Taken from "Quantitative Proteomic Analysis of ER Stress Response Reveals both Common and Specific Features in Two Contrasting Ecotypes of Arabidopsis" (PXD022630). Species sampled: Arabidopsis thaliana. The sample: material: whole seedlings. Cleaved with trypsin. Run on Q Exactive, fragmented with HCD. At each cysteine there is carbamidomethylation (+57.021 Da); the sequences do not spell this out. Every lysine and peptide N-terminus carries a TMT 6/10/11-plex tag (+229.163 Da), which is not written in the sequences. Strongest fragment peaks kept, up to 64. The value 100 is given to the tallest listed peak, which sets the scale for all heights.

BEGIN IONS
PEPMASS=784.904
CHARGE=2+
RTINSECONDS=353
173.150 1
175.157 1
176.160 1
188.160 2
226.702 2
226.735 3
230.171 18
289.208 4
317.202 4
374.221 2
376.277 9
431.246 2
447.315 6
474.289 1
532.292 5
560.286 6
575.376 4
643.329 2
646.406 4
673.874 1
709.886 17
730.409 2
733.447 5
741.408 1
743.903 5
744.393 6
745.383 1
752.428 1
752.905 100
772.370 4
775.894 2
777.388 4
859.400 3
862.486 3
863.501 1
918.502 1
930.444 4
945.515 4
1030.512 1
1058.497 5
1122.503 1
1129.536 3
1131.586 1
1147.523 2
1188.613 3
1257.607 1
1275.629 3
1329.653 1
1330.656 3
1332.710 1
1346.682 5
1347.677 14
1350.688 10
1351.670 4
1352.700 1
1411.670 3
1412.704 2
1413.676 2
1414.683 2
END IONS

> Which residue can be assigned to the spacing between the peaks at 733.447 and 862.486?
That is a gap of 129.039, so it matches glutamate (E) (residue mass 129.043).

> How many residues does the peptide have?
Residues: 11.

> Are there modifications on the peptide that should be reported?
Yes, as follows: oxidation on M5.

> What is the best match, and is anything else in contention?
SGGEM[Oxidation]ESAQAK (90%)

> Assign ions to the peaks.
752.905 → precursor-CH4SO++
230.171 → cleaved tag
376.277 → y1+
447.315 → y2+
560.286 → b4+
532.292 → a4+
733.447 → y5+
1058.497 → b9-CH4SO+
317.202 → b1+
772.370 → b6-CH4SO+
945.515 → y7-CH4SO+
575.376 → y3+
930.444 → b8-CH4SO+
646.406 → y4+
289.208 → a1+
859.400 → b7-CH4SO+
862.486 → y6+
1188.613 → y10-CH4SO+
1129.536 → b10-CH4SO+
431.246 → b3+
374.221 → b2+
775.894 → precursor-H2O++
643.329 → b5-CH4SO+
863.501 → y6+ M+1
1122.503 → b9+
1131.586 → y9-CH4SO+

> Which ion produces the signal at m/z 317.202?
The signal at m/z 317.202 corresponds to b1+, namely the first residue (S), charge 1+.

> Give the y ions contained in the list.
y1, y2, y3, y4, y5 and y6.

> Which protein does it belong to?
ATP-citrate synthase beta chain protein 1 (ACLB-1, Q9C522), residues 278 to 288 (other genes whose proteins hold it: 3).